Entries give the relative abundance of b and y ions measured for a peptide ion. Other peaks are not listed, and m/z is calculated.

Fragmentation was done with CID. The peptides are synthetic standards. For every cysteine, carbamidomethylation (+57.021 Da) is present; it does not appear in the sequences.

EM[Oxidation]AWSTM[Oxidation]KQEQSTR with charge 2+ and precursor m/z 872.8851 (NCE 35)
491.2572 75 y4
620.2998 50 y5
699.3275 50 y11^2+
735.3054 75 b12^2+
748.3584 75 y6
1124.5365 25 y9
1125.4703 25 b9
1211.5685 100 y10

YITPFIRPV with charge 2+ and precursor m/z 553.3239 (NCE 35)
215.1390 4 y2
277.1547 33 b2
316.2000 2 y5^2+
364.7263 17 y6^2+
371.2401 9 y3
378.2024 54 b3
415.2502 78 y7^2+
484.3242 4 y4
494.7844 3 b8^2+
622.3235 1 b5
631.3926 7 y5
728.4454 100 y6
735.4076 5 b6
829.4930 62 y7
891.5087 5 b7

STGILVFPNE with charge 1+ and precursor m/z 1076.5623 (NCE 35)
359.1561 23 y3
506.2245 85 y4
571.3450 17 b6
605.2930 24 y5
718.3770 100 y6
815.4662 6 b8
888.4825 10 y8
929.5091 10 b9
989.5302 2 y9

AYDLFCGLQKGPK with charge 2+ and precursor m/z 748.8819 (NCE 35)
235.1077 5 b2
244.1656 6 y2
301.1870 22 y3
350.1347 49 b3
429.2820 11 y4
444.2420 7 y8^2+
463.2187 8 b4
517.7762 10 y9^2+
557.3406 15 y5
574.3182 64 y10^2+
610.2871 11 b5
627.3028 3 b11^2+
631.8317 56 y11^2+
670.4246 10 y6
675.8292 6 b12^2+
713.3634 24 y12^2+
727.4461 82 y7
770.3178 4 b6
827.3392 2 b7
887.4767 100 y8
940.4233 7 b8
1034.5452 72 y9
1068.4819 8 b9
1147.6293 10 y10
1196.5769 6 b10
1253.5983 9 b11
1262.6561 13 y11

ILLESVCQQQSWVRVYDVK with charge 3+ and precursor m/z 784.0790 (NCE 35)
227.1754 4 b2
246.1812 7 y2
340.2595 4 b3
469.3021 5 b4
524.2715 2 y4
532.7980 2 y8^2+
556.3341 1 b5
576.3140 5 y9^2+
640.3433 4 y10^2+
655.4025 4 b6
704.3726 5 y11^2+
768.4019 7 y12^2+
815.4332 1 b7
848.4172 38 y13^2+
864.4485 2 b14^2+
897.9514 18 y14^2+
913.9827 1 b15^2+
941.4674 50 y15^2+
943.4918 2 b8
995.5144 1 b16^2+
1005.9887 47 y16^2+
1053.0278 22 b17^2+
1062.5308 100 y17^2+
1064.5887 3 y8
1071.5503 1 b9
1119.0728 6 y18^2+
1199.6089 1 b10

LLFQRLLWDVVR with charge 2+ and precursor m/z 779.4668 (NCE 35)
274.1874 1 y2
373.2558 58 y3
374.2438 7 b3
488.2827 7 y4
528.8193 3 y8^2+
593.3426 7 b9^2+
642.8768 3 b10^2+
658.4035 10 b5
666.3828 6 y10^2+
674.3621 15 y5
722.9248 4 y11^2+
771.4875 31 b6
787.4461 7 y6
884.5717 12 b7
900.5302 18 y7
1070.6510 9 b8
1184.6898 1 y9
1185.6779 100 b9
1284.7463 9 b10
1383.8147 18 b11

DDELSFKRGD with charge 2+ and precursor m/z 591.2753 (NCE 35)
231.0612 16 b2
311.6690 4 y5^2+
347.1674 18 y3
355.1850 7 y6^2+
360.1038 38 b3
411.7271 30 y7^2+
418.1953 2 b7^2+
473.1878 10 b4
475.2623 24 y4
476.2484 100 y8^2+
496.2458 12 b8^2+
524.7565 9 b9^2+
533.7618 83 y9^2+
560.2198 7 b5
622.3307 33 y5
707.2883 8 b6
709.3628 93 y6
822.4468 29 y7
835.3832 2 b7
951.4894 4 y8

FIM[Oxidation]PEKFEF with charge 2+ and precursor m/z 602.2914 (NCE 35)
261.1598 11 b2
295.1288 2 y2
408.1952 54 b3
442.1973 2 y3
455.2306 1 b7^2+
472.2151 49 y7^2+
505.2479 8 b4
519.7519 20 b8^2+
528.7571 5 y8^2+
570.2922 10 y4
634.2905 2 b5
699.3348 1 y5
762.3855 3 b6
796.3876 100 y6
909.4539 8 b7
943.4230 29 y7
1038.4965 17 b8